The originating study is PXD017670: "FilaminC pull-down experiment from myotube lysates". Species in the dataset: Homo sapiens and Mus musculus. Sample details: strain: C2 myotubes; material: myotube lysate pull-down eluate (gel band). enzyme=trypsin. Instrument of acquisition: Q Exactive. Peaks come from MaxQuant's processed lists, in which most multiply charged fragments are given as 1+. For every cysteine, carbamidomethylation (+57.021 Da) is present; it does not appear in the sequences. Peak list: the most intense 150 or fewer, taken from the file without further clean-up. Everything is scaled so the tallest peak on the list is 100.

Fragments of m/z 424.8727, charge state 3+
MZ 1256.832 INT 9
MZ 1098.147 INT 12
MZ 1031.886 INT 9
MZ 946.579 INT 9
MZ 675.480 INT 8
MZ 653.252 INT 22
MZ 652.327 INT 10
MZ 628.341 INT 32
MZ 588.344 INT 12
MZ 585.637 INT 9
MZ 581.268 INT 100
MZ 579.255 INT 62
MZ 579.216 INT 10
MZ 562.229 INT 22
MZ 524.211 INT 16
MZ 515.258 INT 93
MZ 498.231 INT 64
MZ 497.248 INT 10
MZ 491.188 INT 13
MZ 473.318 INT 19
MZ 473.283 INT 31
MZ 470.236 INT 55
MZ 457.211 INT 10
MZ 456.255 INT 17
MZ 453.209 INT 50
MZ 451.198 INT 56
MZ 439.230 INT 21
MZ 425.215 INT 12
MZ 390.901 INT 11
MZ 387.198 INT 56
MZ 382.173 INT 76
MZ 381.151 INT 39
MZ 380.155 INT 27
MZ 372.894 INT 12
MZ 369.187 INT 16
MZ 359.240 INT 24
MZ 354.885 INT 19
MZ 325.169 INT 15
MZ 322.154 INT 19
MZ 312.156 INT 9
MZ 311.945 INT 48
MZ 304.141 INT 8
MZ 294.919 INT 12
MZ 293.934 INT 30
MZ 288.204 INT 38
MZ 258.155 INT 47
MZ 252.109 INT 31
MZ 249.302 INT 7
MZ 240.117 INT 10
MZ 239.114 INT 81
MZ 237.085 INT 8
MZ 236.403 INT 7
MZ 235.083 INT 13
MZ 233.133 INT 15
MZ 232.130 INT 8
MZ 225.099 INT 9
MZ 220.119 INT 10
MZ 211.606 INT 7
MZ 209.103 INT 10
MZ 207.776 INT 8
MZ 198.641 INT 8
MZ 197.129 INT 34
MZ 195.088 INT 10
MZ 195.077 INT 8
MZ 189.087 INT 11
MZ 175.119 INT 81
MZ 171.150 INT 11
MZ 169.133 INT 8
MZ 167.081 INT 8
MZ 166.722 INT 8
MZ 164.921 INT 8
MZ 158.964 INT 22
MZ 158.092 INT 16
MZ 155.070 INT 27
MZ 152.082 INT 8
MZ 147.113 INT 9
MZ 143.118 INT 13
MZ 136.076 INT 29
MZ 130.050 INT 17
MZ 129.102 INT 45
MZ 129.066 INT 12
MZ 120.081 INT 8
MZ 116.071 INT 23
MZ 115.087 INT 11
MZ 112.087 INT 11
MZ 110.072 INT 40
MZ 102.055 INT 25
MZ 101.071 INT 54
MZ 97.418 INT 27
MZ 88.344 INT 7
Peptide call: THE(+14.02)AQIQEM(+15.99)R
Est. probability: 0.90
Chemical formula: C51H85N17O19S
Precursor mass error: +2.7 ppm
Matched intensity: 45%
Bonds covered: 8 of 9
Observed mass: 1271.596 Da
Order taken from the database: T1-H2
What each peak is:
  175.119 y1 +R
  322.154 y2 +M(+15.99)
  451.198 y3 +E
  579.255 y4 +Q
  239.114 b2 +TH
  382.173 b3 +E(+14.02)
  453.209 b4 +A
  581.268 b5 +Q
  158.092 y1-NH3
  258.155 y2-CH4SO
  304.141 y2-H2O
  387.198 y3-CH4SO
  515.258 y4-CH4SO
  562.229 y4-NH3
  628.341 y5-CH4SO
  425.215 a4
  101.071 imm. Q
  102.055 imm. E
  110.072 imm. H
  112.087 imm. R-NH3
  240.117 b2 isotope